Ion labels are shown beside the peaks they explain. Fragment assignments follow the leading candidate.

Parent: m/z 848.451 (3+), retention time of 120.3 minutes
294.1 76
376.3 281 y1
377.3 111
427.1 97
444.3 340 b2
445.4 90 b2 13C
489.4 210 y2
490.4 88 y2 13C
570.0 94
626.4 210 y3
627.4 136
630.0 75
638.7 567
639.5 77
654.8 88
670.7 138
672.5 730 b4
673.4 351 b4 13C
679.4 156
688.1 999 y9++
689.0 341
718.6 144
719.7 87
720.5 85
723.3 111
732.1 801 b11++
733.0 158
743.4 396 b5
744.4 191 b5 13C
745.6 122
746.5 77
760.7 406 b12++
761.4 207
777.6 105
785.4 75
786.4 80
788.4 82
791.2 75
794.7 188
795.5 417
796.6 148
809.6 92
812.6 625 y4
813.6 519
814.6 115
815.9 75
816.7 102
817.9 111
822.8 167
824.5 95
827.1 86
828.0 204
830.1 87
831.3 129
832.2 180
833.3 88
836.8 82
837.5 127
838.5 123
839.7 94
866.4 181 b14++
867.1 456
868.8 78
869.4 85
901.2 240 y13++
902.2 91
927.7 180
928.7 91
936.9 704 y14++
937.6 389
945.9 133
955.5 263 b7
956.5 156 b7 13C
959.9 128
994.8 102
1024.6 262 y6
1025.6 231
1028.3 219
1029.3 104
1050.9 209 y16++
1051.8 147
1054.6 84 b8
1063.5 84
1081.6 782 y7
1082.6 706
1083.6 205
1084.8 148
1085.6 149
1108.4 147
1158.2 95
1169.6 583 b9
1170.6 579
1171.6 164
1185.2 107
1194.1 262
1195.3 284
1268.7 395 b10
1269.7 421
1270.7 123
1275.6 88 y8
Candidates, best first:
1. [+229.1629]-VDIDAPDVDVH[+57.0215]GPDWHLK[+229.1629], probability 0.90
Modified residues: a TMT 6/10/11-plex tag on the N-terminus, carbamidomethylation on H11 and a TMT 6/10/11-plex tag on K18
Chemical formula: C109[13C]8H177N27[15N]2O34
Bond coverage: 13 of 17
Species: Homo sapiens

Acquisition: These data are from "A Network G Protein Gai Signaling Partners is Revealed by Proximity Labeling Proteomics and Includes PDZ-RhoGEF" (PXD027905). Source species: Homo sapiens. The proteins had been digested by trypsin. MS instrument: Orbitrap Fusion | fragmentation: CID. Expect fragment mass errors of up to 0.5 m/z.